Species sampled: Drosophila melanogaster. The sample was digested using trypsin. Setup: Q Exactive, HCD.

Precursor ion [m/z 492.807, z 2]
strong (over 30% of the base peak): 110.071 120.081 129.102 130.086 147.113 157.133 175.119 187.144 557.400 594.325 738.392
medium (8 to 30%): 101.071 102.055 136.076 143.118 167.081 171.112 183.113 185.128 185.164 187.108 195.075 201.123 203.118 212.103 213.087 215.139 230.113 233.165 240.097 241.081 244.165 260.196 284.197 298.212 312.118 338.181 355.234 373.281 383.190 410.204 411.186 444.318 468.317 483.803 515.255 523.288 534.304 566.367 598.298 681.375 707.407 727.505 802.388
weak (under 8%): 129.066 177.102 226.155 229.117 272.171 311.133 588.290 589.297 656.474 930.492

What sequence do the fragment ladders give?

The neutral mass is 983.599 Da for the 2+ precursor at m/z 492.807.

y series, read from the C-terminus, starting from water plus a proton (19.018):
y1 147.113: +128.095 = K
y2 260.196: +113.083 = L/I
y3 373.281: +113.085 = L/I
y4 444.318: +71.037 = A
y5 557.400: +113.082 = L/I
y6 656.474: +99.074 = V
y7 727.505: +71.031 = A
Delta mass, final y ion to intact peptide (MH+): 257.10 = possibly A + W, or E + Q (order not shown)

The steps fix {257.10}AVLALLK, where a mass stands for residues that they leave open. Mass does not tell L from I, so L stands for either.

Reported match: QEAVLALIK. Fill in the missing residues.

The gap of 257.10 is QE, calculated 257.101.
Its calculated mass is 983.602 Da, and the precursor gives 983.599.

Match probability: 99%
Peaks accounted for:
129.102: y1-18
147.113: y1
594.325: b6-18
557.400: y5
130.086: y1-17
260.196: y2
298.212: internal LAL
101.071: a1
707.407: b7-18
444.318: y4
355.234: internal AVLA
102.055: immonium E
284.197: internal AVL
483.803: prec-18^2+
727.505: y7
241.081: b2-17
410.204: b4-18
230.113: a2
523.288: b5-18
373.281: y3
312.118: b3-17
240.097: b2-18
411.186: b4-17
311.133: b3-18
656.474: y6